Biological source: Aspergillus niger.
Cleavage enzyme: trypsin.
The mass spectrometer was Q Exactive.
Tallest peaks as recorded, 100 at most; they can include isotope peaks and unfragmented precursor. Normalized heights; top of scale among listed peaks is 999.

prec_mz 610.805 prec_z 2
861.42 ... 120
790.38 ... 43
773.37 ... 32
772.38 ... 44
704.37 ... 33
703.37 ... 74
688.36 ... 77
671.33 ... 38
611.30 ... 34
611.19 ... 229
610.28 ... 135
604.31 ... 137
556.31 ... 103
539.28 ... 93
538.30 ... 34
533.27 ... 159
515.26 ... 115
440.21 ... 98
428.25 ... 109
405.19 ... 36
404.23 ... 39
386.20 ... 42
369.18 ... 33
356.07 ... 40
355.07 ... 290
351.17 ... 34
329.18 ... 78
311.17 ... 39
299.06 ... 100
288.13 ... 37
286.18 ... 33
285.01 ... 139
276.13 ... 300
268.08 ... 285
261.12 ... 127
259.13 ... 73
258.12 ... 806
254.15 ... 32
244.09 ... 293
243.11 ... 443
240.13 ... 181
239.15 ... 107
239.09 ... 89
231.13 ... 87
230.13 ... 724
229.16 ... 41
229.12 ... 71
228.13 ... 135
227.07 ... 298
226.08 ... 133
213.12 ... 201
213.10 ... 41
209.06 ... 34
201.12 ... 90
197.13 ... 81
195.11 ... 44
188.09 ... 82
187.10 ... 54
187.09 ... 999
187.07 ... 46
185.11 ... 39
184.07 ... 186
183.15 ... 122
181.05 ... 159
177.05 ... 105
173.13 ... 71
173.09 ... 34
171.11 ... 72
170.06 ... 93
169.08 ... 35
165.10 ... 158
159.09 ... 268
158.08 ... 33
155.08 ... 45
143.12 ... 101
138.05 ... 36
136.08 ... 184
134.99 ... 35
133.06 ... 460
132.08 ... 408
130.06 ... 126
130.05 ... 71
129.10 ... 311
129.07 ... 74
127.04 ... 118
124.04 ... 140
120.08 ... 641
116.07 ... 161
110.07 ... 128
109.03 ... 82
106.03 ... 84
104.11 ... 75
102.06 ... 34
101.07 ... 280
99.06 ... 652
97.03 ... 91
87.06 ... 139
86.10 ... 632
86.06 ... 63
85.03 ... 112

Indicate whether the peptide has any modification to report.
No, none.

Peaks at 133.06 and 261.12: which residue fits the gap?
The separation is 128.06, consistent with glutamine (Q) at residue mass 128.06.

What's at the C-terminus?
That is asparagine (N).

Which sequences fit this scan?
AWFQKEAVQN
Match confidence: 0.99
Other possibilities: n/a

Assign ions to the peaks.
y1 +N at 133.06, y2 +Q at 261.12, y6 at 688.36, b2 +AW at 258.12, b3 +F at 405.19, b6 +QKE at 790.38, b7 +A at 861.42, y2-H2O at 243.11, y2-NH3 at 244.09, y6-NH3 at 671.33, b6-H2O at 772.38, a2 at 230.13, KEA-H2O internal at 311.17, KEA internal at 329.18, QKE internal at 386.20, FQK internal at 404.23, KEAV internal at 428.25, FQKE internal at 533.27, imm(N) at 87.06, imm(Q) at 101.07, imm(E) at 102.06, imm(F) at 120.08, imm(W) at 159.09, a2 M+1 at 231.13, b2 M+1 at 259.13

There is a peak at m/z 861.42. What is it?
m/z 861.42 represents b7, namely the first 7 residues (AWFQKEA), charge 1+.

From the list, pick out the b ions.
b2, b3, b6 and b7.